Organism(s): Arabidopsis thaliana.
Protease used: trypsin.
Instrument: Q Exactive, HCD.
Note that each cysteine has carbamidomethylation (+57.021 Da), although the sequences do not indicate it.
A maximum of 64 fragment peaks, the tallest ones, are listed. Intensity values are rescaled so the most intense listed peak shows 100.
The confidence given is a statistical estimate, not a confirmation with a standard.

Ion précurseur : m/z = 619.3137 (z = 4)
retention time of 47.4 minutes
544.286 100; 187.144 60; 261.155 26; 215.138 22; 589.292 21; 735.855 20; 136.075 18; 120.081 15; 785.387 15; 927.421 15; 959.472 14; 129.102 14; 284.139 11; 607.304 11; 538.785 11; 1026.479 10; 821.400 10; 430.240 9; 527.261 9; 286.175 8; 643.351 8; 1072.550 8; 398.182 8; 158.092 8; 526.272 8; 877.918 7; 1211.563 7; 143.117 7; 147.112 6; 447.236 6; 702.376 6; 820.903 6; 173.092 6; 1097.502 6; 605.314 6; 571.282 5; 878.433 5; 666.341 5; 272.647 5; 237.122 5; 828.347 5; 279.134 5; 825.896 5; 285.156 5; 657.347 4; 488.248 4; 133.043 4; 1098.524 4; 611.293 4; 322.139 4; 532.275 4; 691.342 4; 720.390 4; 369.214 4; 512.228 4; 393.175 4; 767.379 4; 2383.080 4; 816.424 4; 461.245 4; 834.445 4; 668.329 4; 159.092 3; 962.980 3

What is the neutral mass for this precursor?
Using (m/z − 1.00728) × 4, the mass is 2473.226 Da.

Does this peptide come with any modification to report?
No, none.

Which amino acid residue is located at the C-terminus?
K, that is, lysine.

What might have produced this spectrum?
TLATYGINAVCTHLGCVVPWNK, probability 0.99

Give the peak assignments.
y1-H2O (129.10), Imm-C(cam) (133.04), Imm-Y (136.08), y1 (147.11), Imm-W (159.09), int AT (173.09), a2 (187.14), b2 (215.14), y2 (261.16), y4++ (272.65), int PW (284.14), int GIN (285.16), b3 (286.18), int TYG (322.14), b4-H2O (369.21), int ATYG (393.18), int PWN (398.18), y3 (447.24), int CTHL (512.23), y4-H2O (526.27), y4-NH3 (527.26), b5-H2O (532.28), y4 (544.29), b6-H2O (589.29), y10++ (605.31), b6 (607.30), y5 (643.35), b7-H2O (702.38), b7 (720.39), y12++ (735.86), y13++ (785.39), b8-H2O (816.42), y14++ (820.90), y14++ M+1 (821.40), b8 (834.45), y15++ (877.92), y8 (959.47), y17++ (962.98), y9 (1072.55), b20-H2O++ (1098.52)

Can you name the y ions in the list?
y1, y2, y3, y4, y5, y8, y9, y10, y12, y13, y14, y15 and y17.

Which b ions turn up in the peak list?
b2, b3, b6, b7 and b8.

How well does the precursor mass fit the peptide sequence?
The theoretical m/z is 619.3134, which gives an error of +0.4 ppm.

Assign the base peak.
m/z 544.286 is y4: the last 4 residues (PWNK), charge 1+.